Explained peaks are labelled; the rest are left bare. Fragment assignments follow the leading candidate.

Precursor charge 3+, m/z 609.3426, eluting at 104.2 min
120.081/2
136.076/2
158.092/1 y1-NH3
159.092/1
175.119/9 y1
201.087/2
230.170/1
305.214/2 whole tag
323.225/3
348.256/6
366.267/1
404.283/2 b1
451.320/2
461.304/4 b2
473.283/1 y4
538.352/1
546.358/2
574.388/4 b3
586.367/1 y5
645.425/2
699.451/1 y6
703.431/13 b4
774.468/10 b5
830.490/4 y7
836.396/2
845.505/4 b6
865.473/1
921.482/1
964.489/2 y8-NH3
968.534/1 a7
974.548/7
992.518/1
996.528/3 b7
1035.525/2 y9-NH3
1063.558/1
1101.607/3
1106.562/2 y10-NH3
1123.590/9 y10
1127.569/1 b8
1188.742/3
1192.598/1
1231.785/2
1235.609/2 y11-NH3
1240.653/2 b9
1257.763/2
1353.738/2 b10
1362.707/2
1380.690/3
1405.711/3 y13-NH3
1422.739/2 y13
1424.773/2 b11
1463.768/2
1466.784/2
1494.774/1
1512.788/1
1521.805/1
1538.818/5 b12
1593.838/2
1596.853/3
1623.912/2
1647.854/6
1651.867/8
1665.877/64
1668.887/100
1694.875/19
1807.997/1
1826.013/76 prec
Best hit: [TMTpro]-VGIEAAEMLLANLR and a sodium ion in place of a proton (+21.982 Da), position not fixed by the fragments (0.90)
Species: Rattus norvegicus

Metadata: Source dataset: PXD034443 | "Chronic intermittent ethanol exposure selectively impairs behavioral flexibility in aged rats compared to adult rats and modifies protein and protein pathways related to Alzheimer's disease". The sample was obtained from Rattus norvegicus. Young adult (8 weeks) and aged (70 weeks) rats received ethanol or water by gavage every other day ten times, then were tested for spatial memory and behavioral flexibility. Hippocampal proteomes and phosphoproteomes were compared between ethanol- and water-treated rats within each age group using TMTpro multiplexing, with one plex per age group fractionated into many runs. Recorded for this sample: material: hippocampus; time: aged (70 weeks old at start); tmt mix: ethanol gavage and water gavage rats; fraction: 14. Digested with trypsin. Instrument = Q Exactive HF.